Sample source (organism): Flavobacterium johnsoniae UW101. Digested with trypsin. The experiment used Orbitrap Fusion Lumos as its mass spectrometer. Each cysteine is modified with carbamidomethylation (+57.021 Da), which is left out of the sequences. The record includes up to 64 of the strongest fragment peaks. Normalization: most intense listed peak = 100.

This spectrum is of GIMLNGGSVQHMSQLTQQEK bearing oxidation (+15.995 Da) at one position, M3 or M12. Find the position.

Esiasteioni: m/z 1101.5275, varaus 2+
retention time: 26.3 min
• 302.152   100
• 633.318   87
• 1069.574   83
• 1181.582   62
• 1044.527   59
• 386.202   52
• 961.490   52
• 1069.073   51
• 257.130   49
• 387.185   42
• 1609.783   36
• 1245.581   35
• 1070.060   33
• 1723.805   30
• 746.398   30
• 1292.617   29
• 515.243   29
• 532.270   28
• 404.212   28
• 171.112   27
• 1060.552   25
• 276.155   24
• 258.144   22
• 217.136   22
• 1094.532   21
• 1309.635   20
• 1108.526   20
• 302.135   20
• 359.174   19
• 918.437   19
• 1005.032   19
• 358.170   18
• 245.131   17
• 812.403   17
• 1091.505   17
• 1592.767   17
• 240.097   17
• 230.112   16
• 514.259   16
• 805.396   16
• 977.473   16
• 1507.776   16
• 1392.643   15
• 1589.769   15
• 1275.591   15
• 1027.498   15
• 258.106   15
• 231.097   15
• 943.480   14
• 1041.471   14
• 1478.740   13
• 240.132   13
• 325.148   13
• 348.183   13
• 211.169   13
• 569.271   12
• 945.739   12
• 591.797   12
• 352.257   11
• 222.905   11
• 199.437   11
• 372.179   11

b3 at 302.152, b11 at 1094.532 and y10 at 1245.581: consistent with M12, not with M3. The modification lies on M12, hence GIMLNGGSVQHM[Oxidation]SQLTQQEK.

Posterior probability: 99%
Annotation: y2 276.155, y3 404.212, y4 532.270, y5 633.318, y6 746.398, y8 961.490, y9 1108.526, y10 1245.581, b2 171.112, b3 302.152, b11 1094.532, y2-H2O 258.144, y3-H2O 386.202, y3-NH3 387.185, y4-H2O 514.259, y4-NH3 515.243, y8-H2O 943.480, y9-CH4SO 1044.527, y9-NH3 1091.505, y10-CH4SO 1181.582, y15-CH4SO 1609.783, b6-NH3 569.271, IM-CO internal 217.136, TQ internal 230.112, QE-H2O internal 240.097, IM internal 245.131, QE internal 258.106, TQQ internal 358.170, MLN internal 359.174